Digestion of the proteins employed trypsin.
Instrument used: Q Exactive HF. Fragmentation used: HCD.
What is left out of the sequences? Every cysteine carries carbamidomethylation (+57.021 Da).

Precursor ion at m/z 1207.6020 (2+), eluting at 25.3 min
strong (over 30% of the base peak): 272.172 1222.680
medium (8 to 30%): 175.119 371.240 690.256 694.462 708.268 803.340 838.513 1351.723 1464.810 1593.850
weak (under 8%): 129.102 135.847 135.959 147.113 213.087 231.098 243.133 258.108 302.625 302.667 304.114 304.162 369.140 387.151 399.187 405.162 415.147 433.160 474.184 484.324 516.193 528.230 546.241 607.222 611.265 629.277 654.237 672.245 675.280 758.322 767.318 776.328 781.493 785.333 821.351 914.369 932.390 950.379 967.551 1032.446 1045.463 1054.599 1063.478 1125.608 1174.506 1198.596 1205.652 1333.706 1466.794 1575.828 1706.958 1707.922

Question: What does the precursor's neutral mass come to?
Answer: 2413.189 Da, calculated as (m/z − 1.00728) × 2.

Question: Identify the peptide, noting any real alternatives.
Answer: SSTESDTIELEPASEGSPLLVPR
How sure: very high
Alternative assignments: none found

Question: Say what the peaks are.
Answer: 175.119 [y(1)], 272.172 [y(2)], 371.240 [y(3)], 484.324 [y(4)], 694.462 [y(6)], 781.493 [y(7)], 838.513 [y(8)], 967.551 [y(9)], 1054.599 [y(10)], 1222.680 [y(12)], 1351.723 [y(13)], 1464.810 [y(14)], 1593.850 [y(15)], 405.162 [b(4)], 607.222 [b(6)], 708.268 [b(7)], 821.351 [b(8)], 1063.478 [b(10)], 1205.652 [y(12)-NH3], 1333.706 [y(13)-H2O], 1575.828 [y(15)-H2O], 258.108 [b(3)-H2O], 387.151 [b(4)-H2O], 474.184 [b(5)-H2O], 690.256 [b(7)-H2O], 803.340 [b(8)-H2O], 932.390 [b(9)-H2O], 1045.463 [b(10)-H2O], 1174.506 [b(11)-H2O], 1198.596 [p-H2O++], 213.087 [int TE-H2O], 231.098 [int TE], 243.133 [int IE], 304.114 [int SDT], 433.160 [int TESD]

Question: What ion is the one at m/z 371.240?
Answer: For m/z 371.240, the assignment is y(3): the last 3 residues (VPR), charge 1+.